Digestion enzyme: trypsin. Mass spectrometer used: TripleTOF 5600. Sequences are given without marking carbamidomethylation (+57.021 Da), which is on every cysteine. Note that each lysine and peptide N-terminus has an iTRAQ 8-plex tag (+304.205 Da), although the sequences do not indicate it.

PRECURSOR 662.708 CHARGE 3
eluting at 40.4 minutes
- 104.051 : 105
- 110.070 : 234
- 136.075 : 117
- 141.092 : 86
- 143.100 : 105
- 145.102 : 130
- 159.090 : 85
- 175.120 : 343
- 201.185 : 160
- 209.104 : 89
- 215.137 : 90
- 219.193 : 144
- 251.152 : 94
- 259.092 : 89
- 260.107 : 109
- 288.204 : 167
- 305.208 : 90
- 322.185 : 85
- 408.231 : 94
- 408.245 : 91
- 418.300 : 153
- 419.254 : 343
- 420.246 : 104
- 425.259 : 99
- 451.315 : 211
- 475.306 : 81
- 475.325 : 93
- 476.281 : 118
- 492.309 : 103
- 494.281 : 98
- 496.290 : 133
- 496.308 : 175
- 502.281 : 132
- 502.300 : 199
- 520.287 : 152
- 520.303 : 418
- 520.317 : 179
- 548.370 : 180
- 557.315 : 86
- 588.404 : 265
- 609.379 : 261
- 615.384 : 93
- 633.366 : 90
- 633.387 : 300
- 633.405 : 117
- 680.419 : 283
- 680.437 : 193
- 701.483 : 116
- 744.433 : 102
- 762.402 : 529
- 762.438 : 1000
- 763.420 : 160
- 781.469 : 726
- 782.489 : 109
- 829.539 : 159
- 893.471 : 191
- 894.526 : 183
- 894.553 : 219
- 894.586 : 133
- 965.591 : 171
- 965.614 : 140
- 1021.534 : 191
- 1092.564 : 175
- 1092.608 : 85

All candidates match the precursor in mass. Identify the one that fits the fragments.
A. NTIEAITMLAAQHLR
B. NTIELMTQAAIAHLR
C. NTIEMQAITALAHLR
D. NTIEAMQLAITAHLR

The answer is C. Tally of matched b and y ions: 7 for A, 10 for B, 16 for C and 11 for D.

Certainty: 0.99
Ions assigned: [(104.051, "imm M"), (110.070, "imm H"), (175.120, "y1"), (209.104, "internal-AH"), (215.137, "internal-TI"), (251.152, "internal-HL"), (260.107, "internal-MQ"), (288.204, "y2"), (322.185, "internal-LAH"), (408.231, "y3-NH3"), (419.254, "b1"), (425.259, "y3"), (492.309, "a2"), (496.290, "y4"), (502.300, "b2-H2O"), (520.303, "b2"), (609.379, "y5"), (615.384, "b3-H2O"), (633.387, "b3"), (680.419, "y6"), (744.433, "b4-H2O"), (762.438, "b4"), (781.469, "y7"), (893.471, "b5"), (894.553, "y8"), (965.591, "y9"), (1021.534, "b6"), (1092.564, "b7")]